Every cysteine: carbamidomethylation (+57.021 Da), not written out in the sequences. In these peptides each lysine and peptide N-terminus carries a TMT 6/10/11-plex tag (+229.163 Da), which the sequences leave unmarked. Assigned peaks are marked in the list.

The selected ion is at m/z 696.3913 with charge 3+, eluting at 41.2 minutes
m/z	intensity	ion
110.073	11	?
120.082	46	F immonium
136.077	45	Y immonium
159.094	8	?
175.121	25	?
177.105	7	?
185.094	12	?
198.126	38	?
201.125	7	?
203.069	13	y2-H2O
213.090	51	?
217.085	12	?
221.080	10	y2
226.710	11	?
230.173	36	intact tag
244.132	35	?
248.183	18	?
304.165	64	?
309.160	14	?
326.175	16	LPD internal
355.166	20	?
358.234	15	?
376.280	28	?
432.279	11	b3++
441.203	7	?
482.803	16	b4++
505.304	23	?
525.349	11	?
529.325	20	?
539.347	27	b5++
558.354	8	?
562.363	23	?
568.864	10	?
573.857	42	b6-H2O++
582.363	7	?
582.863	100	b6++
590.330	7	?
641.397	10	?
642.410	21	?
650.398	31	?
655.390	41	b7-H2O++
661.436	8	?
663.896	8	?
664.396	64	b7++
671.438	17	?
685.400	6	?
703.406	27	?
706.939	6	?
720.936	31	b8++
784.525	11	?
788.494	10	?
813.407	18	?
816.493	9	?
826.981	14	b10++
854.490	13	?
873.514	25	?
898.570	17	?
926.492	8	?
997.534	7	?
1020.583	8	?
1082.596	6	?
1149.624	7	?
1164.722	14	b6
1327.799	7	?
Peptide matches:
#1 KFETLSYLPDLTDS: 0.99
PTMs: only the fixed ones | Chemical formula: C90[13C]8H153N17[15N]2O30 | Calculated monoisotopic mass: 2086.1240 Da | Precursor error: +13.4 ppm | Explained intensity: 41% | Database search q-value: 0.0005 | Residues whose order the peaks leave open: K1-E3, P9-D10, L11-T12, D13-S14

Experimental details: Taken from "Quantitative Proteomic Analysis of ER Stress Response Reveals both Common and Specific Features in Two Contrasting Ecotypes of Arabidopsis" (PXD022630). Derived from Arabidopsis thaliana. The sample: material: whole seedlings. The proteins were cleaved with trypsin. Fragment spectra were generated by HCD and measured on Q Exactive.